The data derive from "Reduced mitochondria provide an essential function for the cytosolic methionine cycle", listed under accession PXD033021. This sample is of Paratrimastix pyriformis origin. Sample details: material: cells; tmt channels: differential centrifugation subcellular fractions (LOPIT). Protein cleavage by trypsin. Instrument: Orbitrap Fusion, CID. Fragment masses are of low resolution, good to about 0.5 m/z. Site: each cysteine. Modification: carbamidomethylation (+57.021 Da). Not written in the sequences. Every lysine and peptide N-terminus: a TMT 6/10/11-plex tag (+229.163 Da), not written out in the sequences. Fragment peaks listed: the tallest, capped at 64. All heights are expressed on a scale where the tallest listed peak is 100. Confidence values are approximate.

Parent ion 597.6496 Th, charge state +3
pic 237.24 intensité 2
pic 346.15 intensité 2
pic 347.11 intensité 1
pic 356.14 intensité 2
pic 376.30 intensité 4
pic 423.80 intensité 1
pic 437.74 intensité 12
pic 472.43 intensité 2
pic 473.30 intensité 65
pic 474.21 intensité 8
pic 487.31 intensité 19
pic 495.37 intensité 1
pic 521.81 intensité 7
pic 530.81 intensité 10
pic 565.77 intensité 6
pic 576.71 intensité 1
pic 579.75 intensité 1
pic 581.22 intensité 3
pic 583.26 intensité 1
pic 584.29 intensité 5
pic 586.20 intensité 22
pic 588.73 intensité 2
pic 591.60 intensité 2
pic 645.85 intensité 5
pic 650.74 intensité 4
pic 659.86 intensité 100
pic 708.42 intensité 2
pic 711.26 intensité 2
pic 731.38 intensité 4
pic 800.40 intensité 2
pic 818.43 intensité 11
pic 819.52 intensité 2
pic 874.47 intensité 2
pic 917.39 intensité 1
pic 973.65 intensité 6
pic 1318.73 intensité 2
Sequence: QHSEYVSEEPK
ID confidence: very strong
Mods: only the fixed ones
Elemental formula: C73[13C]8H125N17[15N]2O26
Calculated monoisotopic mass: 1789.9252 Da
Precursor mass error: +1.0 ppm
Matched intensity: 88%
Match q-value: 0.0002
Species: Paratrimastix pyriformis
Observed mass: 1789.927 Da
Labelled peaks:
y1	376.30
y2	473.30
y2++	237.24
y4	731.38
y5	818.43
b5	874.47
b5++	437.74
b6	973.65
b6++	487.31
b7++	530.81
b9++	659.86
y3-H2O	584.29
b7-H2O++	521.81
b8-H2O++	586.20
b9-H2O++	650.74
y2 isotope	474.21
y5 isotope	819.52